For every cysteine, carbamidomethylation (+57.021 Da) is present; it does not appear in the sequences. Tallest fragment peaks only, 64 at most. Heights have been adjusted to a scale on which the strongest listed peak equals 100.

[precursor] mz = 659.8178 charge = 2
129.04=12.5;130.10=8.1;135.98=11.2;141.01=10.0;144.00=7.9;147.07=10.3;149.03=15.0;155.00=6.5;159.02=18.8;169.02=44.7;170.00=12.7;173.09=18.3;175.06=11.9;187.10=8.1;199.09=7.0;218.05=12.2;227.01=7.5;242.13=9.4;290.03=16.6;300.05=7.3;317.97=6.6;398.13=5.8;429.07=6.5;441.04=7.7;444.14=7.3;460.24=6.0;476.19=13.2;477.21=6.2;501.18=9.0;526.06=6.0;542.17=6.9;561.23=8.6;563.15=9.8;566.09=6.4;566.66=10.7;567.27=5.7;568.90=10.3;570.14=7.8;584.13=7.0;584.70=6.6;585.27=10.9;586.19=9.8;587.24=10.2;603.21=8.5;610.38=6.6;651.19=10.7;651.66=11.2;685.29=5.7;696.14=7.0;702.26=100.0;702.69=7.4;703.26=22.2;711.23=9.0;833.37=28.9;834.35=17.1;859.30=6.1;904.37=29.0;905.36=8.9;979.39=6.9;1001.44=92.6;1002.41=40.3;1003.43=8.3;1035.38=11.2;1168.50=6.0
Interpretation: WMPAMPETLSR
Posterior probability: 0.99
Cleavages seen: 7 of 10; Observed mass: 1317.621 Da; Order not fixed by the main ion series: P6-E7, T8-S10
Annotation: y1 at 175.06, a2 at 290.03, b2-H2O at 300.05, b2 at 317.97, b3-NH3 at 398.13, y4 at 476.19, y9++ at 501.18, y10++ at 566.66, y5-H2O at 587.24, y6-NH3 at 685.29, b6-H2O at 696.14, y6 at 702.26, y7 at 833.37, y7 isotope at 834.35, y8 at 904.37, y8 isotope at 905.36, y9 at 1001.44, y9 isotope at 1002.41

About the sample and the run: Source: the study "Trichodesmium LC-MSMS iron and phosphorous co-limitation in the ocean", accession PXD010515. The analysed material came from Trichodesmium erythraeum IMS101. Sample details: strain: IMS101. enzyme=trypsin. Mass spectrometer used: Orbitrap Fusion. MS2 resolution: low (0.5 m/z tolerance).